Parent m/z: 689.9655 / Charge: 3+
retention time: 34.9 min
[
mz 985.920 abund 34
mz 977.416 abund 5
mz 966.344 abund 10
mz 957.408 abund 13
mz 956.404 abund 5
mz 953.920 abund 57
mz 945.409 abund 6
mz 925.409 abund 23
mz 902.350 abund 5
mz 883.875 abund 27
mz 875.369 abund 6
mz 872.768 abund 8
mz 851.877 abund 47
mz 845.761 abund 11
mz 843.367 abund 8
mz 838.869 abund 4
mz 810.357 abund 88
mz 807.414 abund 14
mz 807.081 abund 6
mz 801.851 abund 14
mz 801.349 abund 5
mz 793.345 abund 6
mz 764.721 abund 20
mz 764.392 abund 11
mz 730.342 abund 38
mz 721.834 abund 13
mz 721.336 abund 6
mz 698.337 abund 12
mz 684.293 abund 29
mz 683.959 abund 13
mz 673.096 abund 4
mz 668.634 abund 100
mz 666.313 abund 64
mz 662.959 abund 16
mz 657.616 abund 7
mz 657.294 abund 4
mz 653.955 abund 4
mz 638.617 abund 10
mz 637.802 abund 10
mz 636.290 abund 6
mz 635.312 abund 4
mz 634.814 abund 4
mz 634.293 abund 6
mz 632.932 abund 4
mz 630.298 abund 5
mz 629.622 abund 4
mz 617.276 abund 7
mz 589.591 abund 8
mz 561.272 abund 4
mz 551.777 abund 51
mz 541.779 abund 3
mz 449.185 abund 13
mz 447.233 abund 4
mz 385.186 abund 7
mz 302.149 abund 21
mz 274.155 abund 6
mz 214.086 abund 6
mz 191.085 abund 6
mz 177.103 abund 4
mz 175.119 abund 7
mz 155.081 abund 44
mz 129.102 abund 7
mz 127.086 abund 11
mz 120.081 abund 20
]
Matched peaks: 175.119 = y1; 447.233 = y5; 561.272 = y6; 698.337 = y7; 551.777 = y10^2; 637.802 = y12^2; 666.313 = y13^2; 730.342 = y14^2; 810.357 = y15^2; 883.875 = y16^2; 957.408 = y17^2; 985.920 = y18^2; 657.616 = y18^3; 155.081 = b2; 302.149 = b3; 449.185 = b4; 966.344 = b9; 721.336 = y14-H2O^2; 721.834 = y14-NH3^2; 801.349 = y15-H2O^2; 801.851 = y15-NH3^2; 851.877 = y16-CH4SO^2; 875.369 = y16-NH3^2; 925.409 = y17-CH4SO^2; 953.920 = y18-CH4SO^2; 977.416 = y18-NH3^2; 385.186 = b4-CH4SO; 902.350 = b9-CH4SO; 127.086 = a2; 274.155 = a3; 668.634 = prec-CH4SO^3; 683.959 = prec-H2O^3; 684.293 = prec-NH3^3; 120.081 = immonium F
Proposed peptides: {"PGFM(+15.99)C(+57.02)QGGDFTRHNGTGGR": "99%"}
Mods: oxidation on M4 and carbamidomethylation on C5
Monoisotopic mass: 2066.8799 Da
Intensity explained: 79%
Cleavages seen: 12 of 18
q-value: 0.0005
Protein: Peptidyl-prolyl cis-trans isomerase A (Ppia, P17742)
Protein positions: 58-76
Measured neutral mass: 2066.875 Da
Residues whose order the peaks leave open: G8-D9, F10-R12, G15-G18

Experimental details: The study covers Homo sapiens and Mus musculus. Conditions of this sample: strain: C57BL/6; material: cerebellum; genotype: wild type; extract: whole tissue lysate (8 M urea); method: Orbitrap Exploris 480. The proteins had been digested by trypsin. The fragments were produced by HCD.